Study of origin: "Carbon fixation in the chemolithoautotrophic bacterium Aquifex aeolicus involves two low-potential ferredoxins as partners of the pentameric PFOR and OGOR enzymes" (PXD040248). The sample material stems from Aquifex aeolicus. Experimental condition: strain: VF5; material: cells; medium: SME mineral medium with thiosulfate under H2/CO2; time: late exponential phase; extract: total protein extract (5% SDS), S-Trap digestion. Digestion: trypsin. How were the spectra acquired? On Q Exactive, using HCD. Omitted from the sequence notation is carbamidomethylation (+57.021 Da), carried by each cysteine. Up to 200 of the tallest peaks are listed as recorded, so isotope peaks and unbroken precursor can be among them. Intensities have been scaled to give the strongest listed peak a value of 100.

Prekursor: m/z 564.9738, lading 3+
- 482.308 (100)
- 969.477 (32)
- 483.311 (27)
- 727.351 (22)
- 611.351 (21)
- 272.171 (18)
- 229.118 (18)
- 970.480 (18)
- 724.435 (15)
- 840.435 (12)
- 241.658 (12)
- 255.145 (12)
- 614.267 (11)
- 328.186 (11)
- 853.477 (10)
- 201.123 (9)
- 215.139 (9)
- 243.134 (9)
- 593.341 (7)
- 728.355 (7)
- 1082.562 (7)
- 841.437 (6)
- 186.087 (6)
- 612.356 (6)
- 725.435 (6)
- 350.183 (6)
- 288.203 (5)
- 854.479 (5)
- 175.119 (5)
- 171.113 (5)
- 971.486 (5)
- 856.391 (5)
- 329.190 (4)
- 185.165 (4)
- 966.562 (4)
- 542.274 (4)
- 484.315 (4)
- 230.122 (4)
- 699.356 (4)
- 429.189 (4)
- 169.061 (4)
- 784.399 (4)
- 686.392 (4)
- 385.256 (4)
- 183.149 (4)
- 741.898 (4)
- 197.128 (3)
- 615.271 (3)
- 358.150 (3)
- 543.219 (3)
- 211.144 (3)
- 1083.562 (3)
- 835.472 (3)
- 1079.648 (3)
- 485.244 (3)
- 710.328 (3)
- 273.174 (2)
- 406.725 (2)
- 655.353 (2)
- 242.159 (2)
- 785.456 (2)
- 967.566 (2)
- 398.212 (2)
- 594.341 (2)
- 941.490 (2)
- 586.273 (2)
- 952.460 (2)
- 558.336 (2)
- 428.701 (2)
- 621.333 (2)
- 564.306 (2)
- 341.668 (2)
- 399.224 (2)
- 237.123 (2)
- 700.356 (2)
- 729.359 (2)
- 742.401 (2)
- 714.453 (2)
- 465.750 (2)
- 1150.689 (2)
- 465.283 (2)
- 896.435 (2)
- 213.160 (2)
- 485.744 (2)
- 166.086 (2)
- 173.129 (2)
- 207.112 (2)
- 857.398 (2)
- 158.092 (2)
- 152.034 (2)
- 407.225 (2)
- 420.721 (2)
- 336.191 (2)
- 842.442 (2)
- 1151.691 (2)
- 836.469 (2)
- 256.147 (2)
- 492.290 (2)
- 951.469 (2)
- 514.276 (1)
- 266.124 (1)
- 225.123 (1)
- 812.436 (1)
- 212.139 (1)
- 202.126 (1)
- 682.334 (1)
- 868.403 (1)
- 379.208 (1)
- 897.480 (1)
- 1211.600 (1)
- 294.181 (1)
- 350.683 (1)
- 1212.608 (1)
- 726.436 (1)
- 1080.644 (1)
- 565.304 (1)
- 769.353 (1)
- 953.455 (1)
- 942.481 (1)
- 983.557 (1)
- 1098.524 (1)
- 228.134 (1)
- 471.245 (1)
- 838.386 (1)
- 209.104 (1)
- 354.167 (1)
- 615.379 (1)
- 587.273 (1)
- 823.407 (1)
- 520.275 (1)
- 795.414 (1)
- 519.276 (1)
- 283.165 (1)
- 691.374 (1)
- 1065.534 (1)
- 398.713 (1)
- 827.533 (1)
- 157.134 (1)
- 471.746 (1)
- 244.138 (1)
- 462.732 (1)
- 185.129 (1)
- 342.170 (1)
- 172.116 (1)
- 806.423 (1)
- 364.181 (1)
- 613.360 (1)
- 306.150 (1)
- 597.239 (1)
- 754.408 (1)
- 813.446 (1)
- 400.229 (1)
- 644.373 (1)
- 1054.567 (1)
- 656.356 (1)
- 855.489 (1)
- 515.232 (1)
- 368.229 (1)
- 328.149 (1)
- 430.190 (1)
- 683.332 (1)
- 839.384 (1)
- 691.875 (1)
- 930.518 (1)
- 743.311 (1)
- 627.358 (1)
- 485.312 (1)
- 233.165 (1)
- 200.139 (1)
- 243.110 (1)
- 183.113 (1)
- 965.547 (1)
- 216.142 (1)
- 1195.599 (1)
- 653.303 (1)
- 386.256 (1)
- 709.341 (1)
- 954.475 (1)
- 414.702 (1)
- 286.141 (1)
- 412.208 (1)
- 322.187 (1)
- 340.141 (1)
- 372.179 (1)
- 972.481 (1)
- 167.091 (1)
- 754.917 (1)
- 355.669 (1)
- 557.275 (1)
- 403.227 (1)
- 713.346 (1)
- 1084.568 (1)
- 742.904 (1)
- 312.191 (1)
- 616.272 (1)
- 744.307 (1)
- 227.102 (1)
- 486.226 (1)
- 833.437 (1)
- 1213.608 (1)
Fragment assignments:
internal-AI-CO	157.134
a2	158.092
b2-NH3	169.061
y1	175.119
internal-PL-CO	183.149
internal-AI	185.129
b2	186.087
internal-HA	209.104
internal-PL	211.144
internal-IE-CO	215.139
internal-IE-CO M+1	216.142
internal-IE-H2O	225.123
internal-EP	227.102
y4++	241.658
y4++ M+1	242.159
internal-IE	243.134
internal-IE M+1	244.138
y2-NH3	255.145
y2-NH3 M+1	256.147
internal-GHA	266.124
y2	272.171
y2 M+1	273.174
internal-HAI	322.187
internal-EIE-H2O	354.167
b7-NH3++	355.669
internal-YGH	358.150
b7++	364.181
y3-NH3	368.229
internal-EIE	372.179
internal-GHAI	379.208
y3	385.256
y3 M+1	386.256
b8-NH3++	412.208
b8++	420.721
internal-YGHA	429.189
internal-YGHA M+1	430.190
y4-NH3	465.283
y4	482.308
y4 M+1	483.311
y4 M+2	484.315
b9++	485.244
b9++ M+1	485.744
a6	586.273
a6 M+1	587.273
y5-H2O	593.341
y5-H2O M+1	594.341
b6-NH3	597.239
y5	611.351
y5 M+1	612.356
y5 M+2	613.360
b6	614.267
b6 M+1	615.271
b6 M+2	616.272
y11++	644.373
a7	699.356
a7 M+1	700.356
b7-H2O	709.341
b7-NH3	710.328
y6	724.435
y6 M+1	725.435
y6 M+2	726.436
b7	727.351
b7 M+1	728.355
b7 M+2	729.359
a8	812.436
a8 M+1	813.446
b8-NH3	823.407
y7-H2O	835.472
y7-H2O M+1	836.469
b8	840.435
b8 M+1	841.437
b8 M+2	842.442
y7	853.477
y7 M+1	854.479
y7 M+2	855.489
b9-H2O	951.469
b9-NH3	952.460
b9-NH3 M+1	953.455
y8	966.562
y8 M+1	967.566
b9	969.477
b9 M+1	970.480
b9 M+2	971.486
b9 M+3	972.481
a10	1054.567
b10-NH3	1065.534
y9	1079.648
y9 M+1	1080.644
b10	1082.562
b10 M+1	1083.562
b10 M+2	1084.568
y10	1150.689
y10 M+1	1151.691
b11	1211.600
b11 M+1	1212.608
b11 M+2	1213.608
Possible identities:
#1 GQYGHAIIEIEPLPR (firm)
Mods: none
Molecular formula: C77H121N21O22
Monoisotopic mass: 1691.8995 Da
Explained intensity: 72%
Cleavages seen: 12 of 14
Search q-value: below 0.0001
From protein: Elongation factor G (fusA, O66428)
Order not fixed by the main ion series: G1-Q2, Y3-G4